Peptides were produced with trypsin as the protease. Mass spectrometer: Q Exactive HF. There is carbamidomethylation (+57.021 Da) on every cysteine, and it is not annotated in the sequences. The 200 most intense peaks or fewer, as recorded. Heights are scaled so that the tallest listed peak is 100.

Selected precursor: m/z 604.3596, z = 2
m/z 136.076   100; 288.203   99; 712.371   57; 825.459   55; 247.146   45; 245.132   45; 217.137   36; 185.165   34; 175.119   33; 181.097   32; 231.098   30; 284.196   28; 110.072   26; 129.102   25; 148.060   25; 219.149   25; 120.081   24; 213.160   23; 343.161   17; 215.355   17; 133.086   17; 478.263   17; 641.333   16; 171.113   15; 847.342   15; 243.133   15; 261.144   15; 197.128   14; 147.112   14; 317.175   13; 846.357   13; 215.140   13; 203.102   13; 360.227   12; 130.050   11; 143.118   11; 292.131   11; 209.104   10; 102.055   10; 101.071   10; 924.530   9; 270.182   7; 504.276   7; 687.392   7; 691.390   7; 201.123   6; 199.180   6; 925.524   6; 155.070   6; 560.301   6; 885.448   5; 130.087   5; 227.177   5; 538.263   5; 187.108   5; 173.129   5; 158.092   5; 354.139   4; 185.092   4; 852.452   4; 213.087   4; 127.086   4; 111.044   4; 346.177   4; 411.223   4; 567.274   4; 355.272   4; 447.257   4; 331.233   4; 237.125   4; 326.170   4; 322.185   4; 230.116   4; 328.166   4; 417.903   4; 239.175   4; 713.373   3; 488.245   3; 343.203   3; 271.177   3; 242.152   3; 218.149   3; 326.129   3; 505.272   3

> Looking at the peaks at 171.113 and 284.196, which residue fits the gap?
The gap amounts to 113.083; the matching residue is leucine or isoleucine (L/I) at residue mass 113.084.

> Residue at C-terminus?
That is arginine (R).

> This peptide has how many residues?
Peptide length = 11 residues.

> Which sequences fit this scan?
LGIVLAHTDLR
Estimated probability: 99%

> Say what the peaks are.
175.12 = y(1), 288.20 = y(2), 504.28 = y(4), 641.33 = y(5), 712.37 = y(6), 825.46 = y(7), 924.53 = y(8), 171.11 = b(2), 284.20 = b(3), 158.09 = y(1)-NH3, 271.18 = y(2)-NH3, 143.12 = a(2), 270.18 = int GIV, 322.19 = int LAH, 354.14 = int HTD, 110.07 = immonium H, 713.37 = y(6) isotope

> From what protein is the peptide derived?
Bifunctional purine biosynthesis protein ATIC (Atic, Q9CWJ9), residues 578 to 588.